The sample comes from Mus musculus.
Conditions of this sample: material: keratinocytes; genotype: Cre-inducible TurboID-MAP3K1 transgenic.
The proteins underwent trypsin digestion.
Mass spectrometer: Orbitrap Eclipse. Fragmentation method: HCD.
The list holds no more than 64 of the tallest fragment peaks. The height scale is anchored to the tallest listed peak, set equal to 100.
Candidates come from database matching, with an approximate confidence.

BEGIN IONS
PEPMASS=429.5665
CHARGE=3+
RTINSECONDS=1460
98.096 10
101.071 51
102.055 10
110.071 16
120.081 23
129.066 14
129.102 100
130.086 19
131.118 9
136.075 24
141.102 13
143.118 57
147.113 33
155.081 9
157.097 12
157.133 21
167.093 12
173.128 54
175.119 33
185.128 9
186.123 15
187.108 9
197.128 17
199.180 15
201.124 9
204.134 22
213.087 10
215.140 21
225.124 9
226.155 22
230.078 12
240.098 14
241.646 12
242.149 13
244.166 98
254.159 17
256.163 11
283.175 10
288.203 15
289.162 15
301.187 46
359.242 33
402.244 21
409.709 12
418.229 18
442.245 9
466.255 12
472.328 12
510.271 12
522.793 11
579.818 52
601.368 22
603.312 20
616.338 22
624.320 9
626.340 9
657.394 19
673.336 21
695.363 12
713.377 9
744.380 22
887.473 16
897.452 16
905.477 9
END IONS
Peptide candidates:
1) [Carbamidomethyl]-APRPFGSVSSPK: 80%
2) something unlisted: 20%
Precursor neutral mass: 1285.678 Da
Peak identities:
101.07: a1
120.08: Imm-F
129.07: b1
129.10: y1-18
130.09: y1-17
147.11: y1
157.10: y3-18^2+
226.16: y2-18
244.17: y2
418.23: y4
579.82: y11^2+
626.34: b5
905.48: y9